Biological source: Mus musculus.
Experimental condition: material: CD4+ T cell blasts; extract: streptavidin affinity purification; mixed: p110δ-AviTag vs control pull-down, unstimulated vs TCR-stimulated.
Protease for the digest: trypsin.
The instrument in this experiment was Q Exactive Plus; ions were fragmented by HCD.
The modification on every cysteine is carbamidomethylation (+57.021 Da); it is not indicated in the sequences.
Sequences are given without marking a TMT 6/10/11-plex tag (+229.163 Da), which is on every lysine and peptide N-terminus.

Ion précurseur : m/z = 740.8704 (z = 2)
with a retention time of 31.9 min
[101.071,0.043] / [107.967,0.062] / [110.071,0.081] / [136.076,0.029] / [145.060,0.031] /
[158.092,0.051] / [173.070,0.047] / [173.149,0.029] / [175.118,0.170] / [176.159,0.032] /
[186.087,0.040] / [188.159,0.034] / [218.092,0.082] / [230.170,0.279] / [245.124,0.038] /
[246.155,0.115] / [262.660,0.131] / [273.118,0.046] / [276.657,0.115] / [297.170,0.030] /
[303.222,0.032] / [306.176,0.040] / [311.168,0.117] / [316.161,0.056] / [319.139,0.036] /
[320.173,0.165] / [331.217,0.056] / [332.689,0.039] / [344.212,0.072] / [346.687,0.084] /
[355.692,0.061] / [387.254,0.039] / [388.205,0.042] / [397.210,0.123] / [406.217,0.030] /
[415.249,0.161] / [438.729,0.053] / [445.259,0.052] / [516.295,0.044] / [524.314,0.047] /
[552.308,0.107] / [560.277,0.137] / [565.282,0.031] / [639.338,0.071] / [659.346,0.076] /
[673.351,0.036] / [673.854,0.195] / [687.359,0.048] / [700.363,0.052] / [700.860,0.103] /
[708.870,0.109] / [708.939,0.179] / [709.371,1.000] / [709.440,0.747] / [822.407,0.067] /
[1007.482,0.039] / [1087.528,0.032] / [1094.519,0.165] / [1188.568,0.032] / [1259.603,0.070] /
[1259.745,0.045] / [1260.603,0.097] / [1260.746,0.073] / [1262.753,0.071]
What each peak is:
158.092  y1-NH3
175.118  y1
230.170  whole tag
245.124  y2-NH3
303.222  a1
331.217  b1
445.259  b2
516.295  b3
708.870  precursor-CH4SO++
Putative IDs:
1. TNATNNM(+15.99)NLSR (confidence 90%)
Modifications: oxidation on M7; Calculated monoisotopic mass: 1479.7303 Da; Mass error: -2.7 ppm; Explained intensity: 13%; Bonds covered: 4 of 10; From protein: E3 ubiquitin-protein ligase HECTD1 (Hectd1, Q69ZR2); Protein's organism: Mus musculus; Precursor neutral mass: 1479.726 Da